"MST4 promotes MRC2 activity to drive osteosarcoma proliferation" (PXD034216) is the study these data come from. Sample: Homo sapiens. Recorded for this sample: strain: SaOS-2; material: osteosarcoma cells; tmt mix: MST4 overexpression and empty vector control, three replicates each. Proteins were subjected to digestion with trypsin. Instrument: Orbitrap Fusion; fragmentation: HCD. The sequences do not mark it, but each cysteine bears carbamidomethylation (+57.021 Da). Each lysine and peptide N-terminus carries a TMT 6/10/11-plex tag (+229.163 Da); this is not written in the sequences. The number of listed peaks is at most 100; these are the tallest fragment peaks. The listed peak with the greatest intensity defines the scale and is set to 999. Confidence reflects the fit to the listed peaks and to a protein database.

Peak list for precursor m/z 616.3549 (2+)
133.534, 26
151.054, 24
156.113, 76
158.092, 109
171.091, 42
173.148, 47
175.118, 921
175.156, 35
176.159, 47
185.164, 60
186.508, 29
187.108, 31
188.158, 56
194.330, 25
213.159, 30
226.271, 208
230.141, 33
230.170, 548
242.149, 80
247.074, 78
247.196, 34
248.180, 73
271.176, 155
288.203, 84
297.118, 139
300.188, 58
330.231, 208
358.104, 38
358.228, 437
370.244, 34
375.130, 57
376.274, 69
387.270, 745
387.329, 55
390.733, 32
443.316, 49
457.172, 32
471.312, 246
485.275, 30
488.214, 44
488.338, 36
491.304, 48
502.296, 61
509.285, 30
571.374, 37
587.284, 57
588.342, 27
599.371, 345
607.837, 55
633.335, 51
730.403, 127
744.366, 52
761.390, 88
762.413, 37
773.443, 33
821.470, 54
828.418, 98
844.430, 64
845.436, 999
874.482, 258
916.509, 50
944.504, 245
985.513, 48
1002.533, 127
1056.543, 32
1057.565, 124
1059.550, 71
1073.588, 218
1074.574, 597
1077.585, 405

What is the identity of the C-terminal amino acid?
Arginine, symbol R.

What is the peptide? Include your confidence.
QLQMDVIR, 0.99

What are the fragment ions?
y1 175.118; y2 288.203; y3 387.270; y4 502.296; y5 633.335; y6 761.390; y7 874.482; b1 358.228; b2 471.312; b3 599.371; b4 730.403; b5 845.436; b6 944.504; y1-NH3 158.092; y2-NH3 271.176; y3-NH3 370.244; y4-NH3 485.275; y6-NH3 744.366; b5-NH3 828.418; a1 330.231; a2 443.316; a3 571.374; a6 916.509; p-NH3^2+ 607.837; internal VI-CO 185.164; internal VI 213.159; internal LQ 242.149; internal MD 247.074; internal QMD 375.130; internal LQMD 488.214; intact tag 230.170

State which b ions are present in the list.
b1, b2, b3, b4, b5 and b6.